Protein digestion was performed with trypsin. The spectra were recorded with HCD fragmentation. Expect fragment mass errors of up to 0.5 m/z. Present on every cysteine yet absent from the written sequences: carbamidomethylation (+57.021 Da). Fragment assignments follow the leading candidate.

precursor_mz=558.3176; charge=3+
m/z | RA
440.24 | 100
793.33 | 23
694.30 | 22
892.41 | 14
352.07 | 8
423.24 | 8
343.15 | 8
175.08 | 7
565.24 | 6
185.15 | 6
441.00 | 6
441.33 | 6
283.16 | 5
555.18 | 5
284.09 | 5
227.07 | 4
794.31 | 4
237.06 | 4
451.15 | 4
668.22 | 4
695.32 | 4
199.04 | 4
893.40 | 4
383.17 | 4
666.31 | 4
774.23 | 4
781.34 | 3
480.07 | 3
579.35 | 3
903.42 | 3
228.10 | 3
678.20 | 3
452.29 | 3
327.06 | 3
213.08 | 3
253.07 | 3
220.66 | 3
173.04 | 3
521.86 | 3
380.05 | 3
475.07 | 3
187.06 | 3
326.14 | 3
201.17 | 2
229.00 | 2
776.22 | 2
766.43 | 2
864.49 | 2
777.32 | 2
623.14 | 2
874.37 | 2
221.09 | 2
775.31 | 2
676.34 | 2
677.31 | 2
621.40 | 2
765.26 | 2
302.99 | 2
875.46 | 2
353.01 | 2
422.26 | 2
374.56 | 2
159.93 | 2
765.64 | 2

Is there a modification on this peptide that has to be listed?
No, nothing to report.

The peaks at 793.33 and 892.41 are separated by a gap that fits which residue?
gap=99.08; residue=valine (V); residue mass=99.07

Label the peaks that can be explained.
175.08 [y1 +R]; 343.15 [y3 +PA]; 440.24 [y4 +P]; 555.18 [y5 +D]; 668.22 [y6 +L]; 781.34 [y7 +L]; 352.07 [b3 +TIH]; 451.15 [b4 +V]; 565.24 [b5 +N]; 694.30 [b6 +E]; 793.33 [b7 +V]; 892.41 [b8 +V]; 874.37 [b8-H2O]; 187.06 [a2]; 353.01 [b3+i]; 695.32 [b6+i]; 794.31 [b7+i]; 893.40 [b8+i]

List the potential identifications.
TIHVNEVVLLDPPAR, probability 99%

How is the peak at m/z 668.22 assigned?
m/z 668.22 is labelled y6, which refers to the last 6 residues (LDPPAR), charge 1+.

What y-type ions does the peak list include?
y1, y3, y4, y5, y6 and y7.

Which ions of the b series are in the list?
b3, b4, b5, b6, b7 and b8.